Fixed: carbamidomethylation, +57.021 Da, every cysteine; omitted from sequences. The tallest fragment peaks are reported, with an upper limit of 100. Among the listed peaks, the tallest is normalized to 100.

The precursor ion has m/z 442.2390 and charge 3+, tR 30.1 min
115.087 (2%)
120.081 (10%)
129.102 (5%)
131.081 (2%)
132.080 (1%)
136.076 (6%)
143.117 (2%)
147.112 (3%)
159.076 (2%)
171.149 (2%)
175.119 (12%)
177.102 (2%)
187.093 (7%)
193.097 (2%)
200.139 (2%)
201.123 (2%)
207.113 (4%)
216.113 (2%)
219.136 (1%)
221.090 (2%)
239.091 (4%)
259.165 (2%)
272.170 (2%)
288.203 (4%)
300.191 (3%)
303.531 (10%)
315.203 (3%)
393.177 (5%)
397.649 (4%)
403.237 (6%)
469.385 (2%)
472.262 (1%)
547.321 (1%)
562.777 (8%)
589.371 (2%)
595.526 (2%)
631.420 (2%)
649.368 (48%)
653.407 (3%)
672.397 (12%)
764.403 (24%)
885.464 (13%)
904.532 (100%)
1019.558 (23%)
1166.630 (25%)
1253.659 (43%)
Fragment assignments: {"y1 +R": 175.119, "y2 +L": 288.203, "y5 +PYT": 649.368, "y6²⁺ +R": 403.237, "y7 +V": 904.532, "y8 +D": 1019.558, "y9 +F": 1166.630, "y10 +S": 1253.659, "b2 +AS": 159.076, "a2": 131.081, "Imm-F": 120.081, "Imm-Y": 136.076}
Ranking:
#1 ASFDVRPYTLR 0.99
Formula: C60H93N17O17; Precursor error: +1.2 ppm; Intensity explained: 66%; Bonds covered: 8 of 10; From protein: LysM domain-containing protein (CHLRE_09g393765v5, A8J094); Precursor neutral mass: 1323.695 Da; Peptide ends: one end was not made by the enzyme

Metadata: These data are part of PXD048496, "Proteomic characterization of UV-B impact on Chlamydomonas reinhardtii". The specimen is from Chlamydomonas reinhardtii. Sample details: material: cells, membrane-enriched pellet; treatment: control (UV-B blocked); time: 16 h; medium: High Salt Medium. The proteins were cleaved with trypsin. Mass spectrometer used: Q Exactive HF.